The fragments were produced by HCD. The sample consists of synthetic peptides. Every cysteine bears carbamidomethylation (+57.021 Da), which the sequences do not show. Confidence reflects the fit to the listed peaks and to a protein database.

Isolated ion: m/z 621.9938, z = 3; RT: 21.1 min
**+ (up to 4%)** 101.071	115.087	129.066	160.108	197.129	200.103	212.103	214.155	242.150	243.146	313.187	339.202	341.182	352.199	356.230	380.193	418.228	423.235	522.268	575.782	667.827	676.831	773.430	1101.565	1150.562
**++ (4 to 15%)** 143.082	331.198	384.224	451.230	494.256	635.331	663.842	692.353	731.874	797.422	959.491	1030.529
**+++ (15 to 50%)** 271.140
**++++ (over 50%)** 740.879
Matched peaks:
y3 +PSK 331.198
y4 +S 418.228
y7 +QRA 773.430
y9 +GE 959.491
y10 +A 1030.529
y11 +A 1101.565
y13++ +PA 635.331
y14++ +G 663.842
y15++ +G 692.353
y16++ +P 740.879
y17++ +L 797.422
b2 +AA 143.082
b3 +Q 271.140
b4 +L 384.224
y3-H2O 313.187
y16-H2O++ 731.874
a2 115.087
a3 243.146
a4 356.230
internal AG 129.066
internal AQ 200.103
internal PGG 212.103
internal QL-CO 214.155
internal QL 242.150
internal QLP 339.202
internal PGGPA 380.193
internal PGGPAA 451.230
Q immonium 101.071
Best hit: AAQLPGGPAAAGEQRASPSK - very high
Molecular formula: C78H130N26O27; Share of listed intensity explained: 90%; Neutral mass: 1862.960 Da; Order taken from the database: P8-A9, G12-E13, Q14-A16, P18-K20